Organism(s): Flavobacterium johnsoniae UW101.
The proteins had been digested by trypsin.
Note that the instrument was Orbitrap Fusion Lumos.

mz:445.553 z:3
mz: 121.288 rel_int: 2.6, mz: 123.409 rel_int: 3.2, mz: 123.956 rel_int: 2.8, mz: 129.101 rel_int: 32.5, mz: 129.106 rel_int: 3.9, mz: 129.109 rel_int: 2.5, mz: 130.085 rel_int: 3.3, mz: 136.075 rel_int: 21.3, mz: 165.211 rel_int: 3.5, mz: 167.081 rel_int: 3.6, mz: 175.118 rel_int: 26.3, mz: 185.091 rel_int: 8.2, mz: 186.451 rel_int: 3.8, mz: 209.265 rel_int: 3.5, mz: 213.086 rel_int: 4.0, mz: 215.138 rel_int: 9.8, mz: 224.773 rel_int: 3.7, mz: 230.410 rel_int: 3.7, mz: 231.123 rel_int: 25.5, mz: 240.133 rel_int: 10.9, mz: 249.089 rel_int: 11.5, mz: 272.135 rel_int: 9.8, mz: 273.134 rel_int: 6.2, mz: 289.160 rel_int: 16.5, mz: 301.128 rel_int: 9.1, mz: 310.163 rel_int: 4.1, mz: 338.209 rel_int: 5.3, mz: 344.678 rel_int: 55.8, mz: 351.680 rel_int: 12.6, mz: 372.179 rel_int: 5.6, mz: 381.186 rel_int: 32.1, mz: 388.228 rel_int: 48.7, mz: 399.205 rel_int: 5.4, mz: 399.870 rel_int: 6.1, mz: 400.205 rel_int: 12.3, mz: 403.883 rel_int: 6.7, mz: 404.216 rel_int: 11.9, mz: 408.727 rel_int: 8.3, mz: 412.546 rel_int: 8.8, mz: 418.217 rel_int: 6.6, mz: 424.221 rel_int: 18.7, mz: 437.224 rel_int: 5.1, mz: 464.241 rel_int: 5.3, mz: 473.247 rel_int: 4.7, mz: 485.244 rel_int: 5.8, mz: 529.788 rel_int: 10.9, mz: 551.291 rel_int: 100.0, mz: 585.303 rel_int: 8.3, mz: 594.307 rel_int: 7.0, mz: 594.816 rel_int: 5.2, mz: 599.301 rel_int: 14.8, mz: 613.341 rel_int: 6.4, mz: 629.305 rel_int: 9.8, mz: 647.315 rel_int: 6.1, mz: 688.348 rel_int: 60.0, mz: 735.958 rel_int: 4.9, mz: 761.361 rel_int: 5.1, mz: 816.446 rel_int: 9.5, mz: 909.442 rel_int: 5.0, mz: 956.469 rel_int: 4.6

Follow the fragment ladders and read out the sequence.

The precursor, m/z 445.553 with charge state 3+, has neutral mass 1333.637 Da.

For the y series, read from the C-terminus and start from water plus a proton (19.018):
y1 175.118: +156.100 = R
y2 289.160: +114.042 = N
y3 388.228: +99.068 = V
y4 551.291: +163.063 = Y
y5 688.348: +137.057 = H
y6 816.446: +128.098 = K
Remainder from the last y ion to MH+: 518.20 = a stretch that the mass alone does not identify

What the steps support is <518.20>KHYVNR; they leave the rest open.

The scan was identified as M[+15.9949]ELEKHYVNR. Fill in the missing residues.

518.20 Da is M[+15.9949]ELE, whose residues add up to 518.205.
The peptide's calculated mass is 1333.645 Da.

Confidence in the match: near certain
Annotation: 551.291 y4, 688.348 y5, 344.678 y5++, 388.228 y3, 175.118 y1, 136.075 Imm-Y, 424.221 prec-CH4SO+++, 289.160 y2, 249.089 a2, 529.788 y8++, 272.135 y2-NH3, 816.446 y6, 301.128 int HY, 408.727 y6++, 585.303 y9-H2O++, 594.307 y9++, 273.134 int HY-CO, 464.241 y7-H2O++, 473.247 y7++, 213.086 b2-CH4SO